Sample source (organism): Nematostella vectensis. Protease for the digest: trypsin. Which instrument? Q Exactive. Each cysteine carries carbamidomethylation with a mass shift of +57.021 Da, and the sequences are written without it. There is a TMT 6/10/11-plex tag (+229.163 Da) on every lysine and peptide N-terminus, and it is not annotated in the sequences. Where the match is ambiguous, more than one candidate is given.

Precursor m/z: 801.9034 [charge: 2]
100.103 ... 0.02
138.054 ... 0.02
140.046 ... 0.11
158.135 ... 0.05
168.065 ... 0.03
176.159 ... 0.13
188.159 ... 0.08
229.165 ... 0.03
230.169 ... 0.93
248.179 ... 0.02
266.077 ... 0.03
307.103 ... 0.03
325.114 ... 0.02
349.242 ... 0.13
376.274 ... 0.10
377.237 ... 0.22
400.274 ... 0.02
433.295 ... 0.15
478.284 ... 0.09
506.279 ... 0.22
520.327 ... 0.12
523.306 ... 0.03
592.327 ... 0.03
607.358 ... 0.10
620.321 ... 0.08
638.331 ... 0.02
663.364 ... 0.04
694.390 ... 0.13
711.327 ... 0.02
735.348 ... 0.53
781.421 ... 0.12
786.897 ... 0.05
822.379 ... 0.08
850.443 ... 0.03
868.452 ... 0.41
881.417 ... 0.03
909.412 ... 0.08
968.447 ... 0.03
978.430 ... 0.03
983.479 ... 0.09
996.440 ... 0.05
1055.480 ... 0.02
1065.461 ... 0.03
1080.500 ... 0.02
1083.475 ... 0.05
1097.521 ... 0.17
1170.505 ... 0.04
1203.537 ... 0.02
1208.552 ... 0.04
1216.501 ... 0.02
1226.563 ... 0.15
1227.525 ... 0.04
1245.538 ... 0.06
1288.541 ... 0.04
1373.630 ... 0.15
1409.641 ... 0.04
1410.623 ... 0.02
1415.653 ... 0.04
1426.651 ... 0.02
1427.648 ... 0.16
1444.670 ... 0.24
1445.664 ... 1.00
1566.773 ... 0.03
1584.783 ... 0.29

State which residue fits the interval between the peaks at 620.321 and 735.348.
The difference is 115.027, which corresponds to aspartate (D), residue mass 115.027.

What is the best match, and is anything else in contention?
FENDSSSSSGK
Estimated probability: 99%

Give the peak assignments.
mz,ion
376.274,y_1
433.295,y_2
520.327,y_3
607.358,y_4
694.390,y_5
781.421,y_6
868.452,y_7
983.479,y_8
1097.521,y_9
1226.563,y_10
377.237,b_1
506.279,b_2
620.321,b_3
735.348,b_4
822.379,b_5
909.412,b_6
996.440,b_7
1083.475,b_8
1170.505,b_9
1227.525,b_10
850.443,y_7-H2O
1080.500,y_9-NH3
1208.552,y_10-H2O
978.430,b_7-H2O
1065.461,b_8-H2O
349.242,a_1
478.284,a_2
592.327,a_3
881.417,a_6
968.447,a_7
1055.480,a_8
230.169,tag ion

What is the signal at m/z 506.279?
mz=506.279; ion=b_2; description=the first 2 residues (FE), charge 1+

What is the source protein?
Phosphonoacetaldehyde hydrolase (NEMVEDRAFT_v1g244396, A7SCZ3), residues 34 to 44.

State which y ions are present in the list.
y1, y2, y3, y4, y5, y6, y7, y8, y9 and y10.

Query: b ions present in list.
b1, b2, b3, b4, b5, b6, b7, b8, b9 and b10.